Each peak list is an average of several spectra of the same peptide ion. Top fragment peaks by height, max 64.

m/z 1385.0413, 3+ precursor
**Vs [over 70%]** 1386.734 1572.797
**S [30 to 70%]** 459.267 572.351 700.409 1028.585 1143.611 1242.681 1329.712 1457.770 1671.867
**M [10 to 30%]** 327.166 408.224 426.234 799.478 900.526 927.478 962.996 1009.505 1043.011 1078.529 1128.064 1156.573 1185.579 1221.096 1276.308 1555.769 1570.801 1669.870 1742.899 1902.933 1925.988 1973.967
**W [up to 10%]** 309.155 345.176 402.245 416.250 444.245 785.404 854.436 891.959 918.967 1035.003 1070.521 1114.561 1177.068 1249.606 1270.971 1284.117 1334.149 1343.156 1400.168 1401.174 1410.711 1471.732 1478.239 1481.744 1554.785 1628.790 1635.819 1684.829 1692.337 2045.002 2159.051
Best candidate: AALAAATTVNGGTVHFKGEVVNAAC(cam)AVDAGSVDQTVQLGQVR 99%
Theoretical neutral mass: 4152.1022 Da
Matched intensity: 67%
Bonds covered: 21 of 41
From protein: Type-1 fimbrial protein, A chain (fimA, P04128)
Stretches of unproven order: A1-V9, N10-V14, H15-V21, Q40-R42
Annotation:
1572.797	y15
1386.734	y13
1143.611	y10
1457.770	y14
459.267	y4
700.409	y6
1028.585	y9
1671.867	y16
1329.712	y12
1242.681	y11
572.351	y5
1742.899	y17
900.526	y8
1902.933	y18
799.478	y7
1973.967	y19
1555.769	y15-NH3
1692.337	y33++
2159.051	y21
345.176	int(AATT)
402.245	y3
2045.002	y20
1554.785	y15-H2O
1478.239	y28++

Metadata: Biological source: Escherichia coli. Fragmentation was done with HCD.